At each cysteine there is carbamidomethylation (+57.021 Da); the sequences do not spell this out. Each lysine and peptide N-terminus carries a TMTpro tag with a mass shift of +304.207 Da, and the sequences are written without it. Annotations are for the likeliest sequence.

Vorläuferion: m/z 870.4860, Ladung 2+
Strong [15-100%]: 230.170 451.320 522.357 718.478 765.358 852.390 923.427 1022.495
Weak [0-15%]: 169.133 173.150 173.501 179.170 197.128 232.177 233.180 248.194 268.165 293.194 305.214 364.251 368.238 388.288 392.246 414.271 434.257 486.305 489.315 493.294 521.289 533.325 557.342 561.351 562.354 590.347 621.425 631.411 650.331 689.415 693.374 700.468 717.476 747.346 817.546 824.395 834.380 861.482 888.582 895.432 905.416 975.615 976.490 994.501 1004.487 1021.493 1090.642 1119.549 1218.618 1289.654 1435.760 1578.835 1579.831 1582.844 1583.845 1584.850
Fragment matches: y(1) at 451.320, y(2) at 522.357, y(3) at 621.425, y(4) at 718.478, y(5) at 817.546, y(6) at 888.582, y(7) at 975.615, y(8) at 1090.642, b(1) at 392.246, b(2) at 521.289, b(3) at 650.331, b(4) at 765.358, b(5) at 852.390, b(6) at 923.427, b(7) at 1022.495, b(8) at 1119.549, b(9) at 1218.618, b(10) at 1289.654, y(4)-H2O at 700.468, b(4)-H2O at 747.346, b(5)-H2O at 834.380, b(6)-H2O at 905.416, b(7)-H2O at 1004.487, a(1) at 364.251, a(2) at 493.294, a(5) at 824.395, a(6) at 895.432, a(7) at 994.501, parent-H2O++ at 861.482, int(VP-CO) at 169.133, int(VP) at 197.128, int(AVP) at 268.165, whole tag at 305.214
Top candidate: SEEDSAVPVAK
Probability: 99%
Not ruled out: none
Modifications: only the fixed ones
Chemical formula: C63[13C]14H128N14[15N]4O26
Theoretical neutral mass: 1738.9598 Da
Mass error: -1.4 ppm
Share of listed intensity explained: 81%
From protein: WW domain-binding protein 11 (Wbp11, Q5PQQ2)
Location: 600-610
Organism: Rattus norvegicus
Observed mass: 1738.957 Da

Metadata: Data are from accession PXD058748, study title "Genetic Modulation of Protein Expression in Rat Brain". Species sampled: Rattus norvegicus. Sample conditions: material: whole brain. The digest was prepared with trypsin. The peptide ions were fragmented by HCD; the mass spectrometer was Orbitrap Fusion.